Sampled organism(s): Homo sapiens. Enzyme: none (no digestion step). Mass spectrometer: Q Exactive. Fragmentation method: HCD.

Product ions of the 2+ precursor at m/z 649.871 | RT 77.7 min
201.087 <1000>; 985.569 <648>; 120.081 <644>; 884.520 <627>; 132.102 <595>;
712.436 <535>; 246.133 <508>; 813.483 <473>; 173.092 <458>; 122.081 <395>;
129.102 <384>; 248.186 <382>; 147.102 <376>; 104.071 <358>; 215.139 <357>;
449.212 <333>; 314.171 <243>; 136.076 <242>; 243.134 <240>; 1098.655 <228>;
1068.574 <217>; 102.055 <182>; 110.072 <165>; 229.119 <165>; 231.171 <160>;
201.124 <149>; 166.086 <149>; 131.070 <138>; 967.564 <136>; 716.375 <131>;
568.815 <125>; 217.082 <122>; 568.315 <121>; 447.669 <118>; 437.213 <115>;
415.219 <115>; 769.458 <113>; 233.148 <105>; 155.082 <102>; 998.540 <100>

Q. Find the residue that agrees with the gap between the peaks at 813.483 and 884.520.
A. The residue matching the gap of 71.037 is alanine (A), residue mass 71.037.

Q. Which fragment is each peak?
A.
102.055 imm E
132.102 y1
173.092 a2
201.087 b2
201.124 internal DL-CO
215.139 internal LT
229.119 internal DL
231.171 y2
243.134 internal EL
314.171 b3
415.219 b4
712.436 y6
813.483 y7
884.520 y8
967.564 y9-H2O
985.569 y9
1068.574 b10
1098.655 y10

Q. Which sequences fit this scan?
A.
1. AELTATPRDLVL | very strong, 99%

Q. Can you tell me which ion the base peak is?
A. Peak m/z 201.087 -> b2: the first 2 residues (AE), charge 1+.

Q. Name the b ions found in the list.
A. b2, b3, b4 and b10.

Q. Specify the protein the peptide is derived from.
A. Unconventional myosin-Ig (MYO1G, B0I1T2), residues 312 to 323.